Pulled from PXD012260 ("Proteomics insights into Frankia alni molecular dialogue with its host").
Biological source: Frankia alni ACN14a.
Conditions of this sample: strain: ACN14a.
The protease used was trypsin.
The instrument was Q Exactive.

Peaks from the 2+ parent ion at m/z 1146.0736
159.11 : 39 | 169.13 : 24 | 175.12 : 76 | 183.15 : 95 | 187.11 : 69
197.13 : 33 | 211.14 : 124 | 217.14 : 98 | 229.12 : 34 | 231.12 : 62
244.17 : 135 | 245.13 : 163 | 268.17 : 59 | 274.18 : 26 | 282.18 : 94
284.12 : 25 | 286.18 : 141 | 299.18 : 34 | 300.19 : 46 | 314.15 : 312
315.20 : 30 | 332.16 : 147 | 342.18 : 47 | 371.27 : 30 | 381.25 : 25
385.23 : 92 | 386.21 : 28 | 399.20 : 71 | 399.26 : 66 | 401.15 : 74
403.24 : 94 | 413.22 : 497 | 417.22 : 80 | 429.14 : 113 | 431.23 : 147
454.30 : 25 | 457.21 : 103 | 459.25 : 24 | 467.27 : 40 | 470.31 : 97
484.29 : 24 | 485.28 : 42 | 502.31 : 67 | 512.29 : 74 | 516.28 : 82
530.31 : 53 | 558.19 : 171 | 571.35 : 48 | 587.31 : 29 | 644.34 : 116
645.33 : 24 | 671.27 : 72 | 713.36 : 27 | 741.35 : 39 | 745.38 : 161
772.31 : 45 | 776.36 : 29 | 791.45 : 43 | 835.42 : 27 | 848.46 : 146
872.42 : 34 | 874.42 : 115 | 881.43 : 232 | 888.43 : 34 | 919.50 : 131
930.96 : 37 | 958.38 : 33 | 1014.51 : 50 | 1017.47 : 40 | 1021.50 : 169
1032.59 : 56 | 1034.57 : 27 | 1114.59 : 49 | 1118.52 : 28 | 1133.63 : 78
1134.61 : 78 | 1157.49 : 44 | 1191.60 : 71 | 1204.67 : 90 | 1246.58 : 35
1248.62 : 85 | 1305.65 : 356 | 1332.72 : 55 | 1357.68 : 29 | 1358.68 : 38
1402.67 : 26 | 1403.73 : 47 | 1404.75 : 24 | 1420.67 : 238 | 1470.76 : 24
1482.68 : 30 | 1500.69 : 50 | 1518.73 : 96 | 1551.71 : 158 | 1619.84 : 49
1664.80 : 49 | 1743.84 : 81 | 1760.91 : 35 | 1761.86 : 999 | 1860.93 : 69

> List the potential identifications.
MLSVVPLMN[Deamidated]GGGLFETGAGGSAPK
Match probability: 99%

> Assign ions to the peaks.
159.11 = int SV-CO, 169.13 = int VP-CO, 183.15 = int PL-CO, 187.11 = int SV, 197.13 = int VP, 211.14 = int PL, 217.14 = a2, 244.17 = y2, 245.13 = b2, 268.17 = int SVV-H2O, 282.18 = int LSV-H2O, 286.18 = int SVV, 300.19 = int LSV, 314.15 = b3-H2O, 315.20 = y3, 332.16 = b3, 342.18 = int PLM, 399.26 = int LSVV, 403.24 = a4, 413.22 = b4-H2O, 431.23 = b4, 457.21 = int PLMN[Deamidated], 459.25 = y5, 502.31 = a5, 512.29 = b5-H2O, 516.28 = y6, 530.31 = b5, 587.31 = y7, 644.34 = y8, 745.38 = y9, 776.36 = y17++, 872.42 = y19-H2O++, 874.42 = y10, 881.43 = y19++, 930.96 = y20++, 1021.50 = y11, 1191.60 = y13, 1248.62 = y14, 1305.65 = y15, 1402.67 = y16-H2O, 1420.67 = y16, 1551.71 = y17, 1664.80 = y18, 1743.84 = y19-H2O, 1761.86 = y19, 1860.93 = y20

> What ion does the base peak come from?
The m/z 1761.86 peak is y19, meaning the last 19 residues (PLMNGGGLFETGAGGSAPK), charge 1+.

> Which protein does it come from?
Isocitrate dehydrogenase [NADP] (icd, Q0RKL6), residues 563 to 586.